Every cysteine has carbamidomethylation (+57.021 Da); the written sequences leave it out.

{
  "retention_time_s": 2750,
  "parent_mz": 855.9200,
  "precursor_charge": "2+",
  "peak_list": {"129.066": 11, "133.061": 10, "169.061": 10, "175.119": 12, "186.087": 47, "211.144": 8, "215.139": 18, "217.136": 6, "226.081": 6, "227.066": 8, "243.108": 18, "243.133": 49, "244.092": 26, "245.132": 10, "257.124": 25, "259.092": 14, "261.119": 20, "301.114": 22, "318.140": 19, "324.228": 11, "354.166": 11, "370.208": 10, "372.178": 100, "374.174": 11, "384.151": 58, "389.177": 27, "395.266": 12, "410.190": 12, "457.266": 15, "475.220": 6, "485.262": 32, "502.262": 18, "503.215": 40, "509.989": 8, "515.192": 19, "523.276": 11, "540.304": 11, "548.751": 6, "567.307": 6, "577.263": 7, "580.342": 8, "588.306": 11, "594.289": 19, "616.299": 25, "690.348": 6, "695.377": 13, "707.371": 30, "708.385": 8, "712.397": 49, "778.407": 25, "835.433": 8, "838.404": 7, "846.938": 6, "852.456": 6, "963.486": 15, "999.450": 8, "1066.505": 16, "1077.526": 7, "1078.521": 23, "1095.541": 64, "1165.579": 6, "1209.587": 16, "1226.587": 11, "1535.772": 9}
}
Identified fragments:
- AG internal, 129.066
- y1, 133.061
- GQ internal, 186.087
- PL internal, 211.144
- a2, 215.139
- IM-28 internal, 217.136
- y2-18, 243.108
- b2, 243.133
- y2-17, 244.092
- IM internal, 245.132
- AGQ internal, 257.124
- EE internal, 259.092
- y2, 261.119
- y3-17, 301.114
- y3, 318.140
- PLL internal, 324.228
- b3-18, 354.166
- LAGQ internal, 370.208
- b3, 372.178
- EIM internal, 374.174
- PNGD internal, 384.151
- y4, 389.177
- PLLA internal, 395.266
- a4, 457.266
- b4, 485.262
- y5, 502.262
- EEIM internal, 503.215
- PLLAGQ internal, 580.342
- a5, 588.306
- PNGDPL internal, 594.289
- b5, 616.299
- y7-17, 695.377
- y7, 712.397
- b9, 999.450
- y11-18, 1077.526
- y11-17, 1078.521
- y11, 1095.541
- b11, 1209.587
- y12, 1226.587
Ranking:
- IEEIMPNGDPLLAGQN: 0.99
Mods: none; Precursor mass error: -2.3 ppm; Measured neutral mass: 1709.825 Da; Residues the ladder does not order: I1-E2, P6-D9, P10-L11

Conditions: The sample under study is from Homo sapiens. The data were collected using HCD fragmentation.